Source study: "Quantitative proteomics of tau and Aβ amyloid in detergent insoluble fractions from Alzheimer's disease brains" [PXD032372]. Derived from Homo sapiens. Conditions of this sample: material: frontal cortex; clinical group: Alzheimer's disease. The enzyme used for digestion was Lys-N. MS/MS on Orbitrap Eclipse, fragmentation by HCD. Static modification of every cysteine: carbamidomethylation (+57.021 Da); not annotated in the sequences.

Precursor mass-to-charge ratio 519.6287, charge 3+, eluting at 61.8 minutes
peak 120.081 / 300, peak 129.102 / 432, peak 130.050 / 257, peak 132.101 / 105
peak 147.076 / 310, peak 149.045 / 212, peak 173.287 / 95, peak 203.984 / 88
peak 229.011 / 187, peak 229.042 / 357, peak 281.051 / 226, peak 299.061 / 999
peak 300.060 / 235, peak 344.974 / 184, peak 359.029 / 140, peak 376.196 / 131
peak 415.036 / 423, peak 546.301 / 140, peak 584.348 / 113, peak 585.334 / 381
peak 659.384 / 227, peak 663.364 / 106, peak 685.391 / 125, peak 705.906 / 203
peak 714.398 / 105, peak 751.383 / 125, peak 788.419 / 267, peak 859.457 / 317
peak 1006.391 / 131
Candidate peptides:
* KNLGTALAELRTAAQ (confident, 99%)
Modified residues: none | Molecular formula: C66H117N21O22 | Monoisotopic mass: 1555.8682 Da | Precursor mass error: -2.5 ppm | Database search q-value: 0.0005 | Protein: Talin-1 (TLN1, Q9Y490) | Location: 1025-1039 | Protein's organism: Homo sapiens
Peak annotations:
peak 120.081 / 300 (unassigned), peak 129.102 / 432 (unassigned), peak 130.050 / 257 (y1-NH3), peak 132.101 / 105 (unassigned)
peak 147.076 / 310 (y1), peak 149.045 / 212 (unassigned), peak 173.287 / 95 (unassigned), peak 203.984 / 88 (unassigned)
peak 229.011 / 187 (unassigned), peak 229.042 / 357 (unassigned), peak 281.051 / 226 (unassigned), peak 299.061 / 999 (unassigned)
peak 300.060 / 235 (unassigned), peak 344.974 / 184 (unassigned), peak 359.029 / 140 (unassigned), peak 376.196 / 131 (unassigned)
peak 415.036 / 423 (unassigned), peak 546.301 / 140 (y5), peak 584.348 / 113 (b11 2+), peak 585.334 / 381 (b6)
peak 659.384 / 227 (y6), peak 663.364 / 106 (unassigned), peak 685.391 / 125 (unassigned), peak 705.906 / 203 (b14 2+)
peak 714.398 / 105 (unassigned), peak 751.383 / 125 (unassigned), peak 788.419 / 267 (y7), peak 859.457 / 317 (y8)
peak 1006.391 / 131 (unassigned)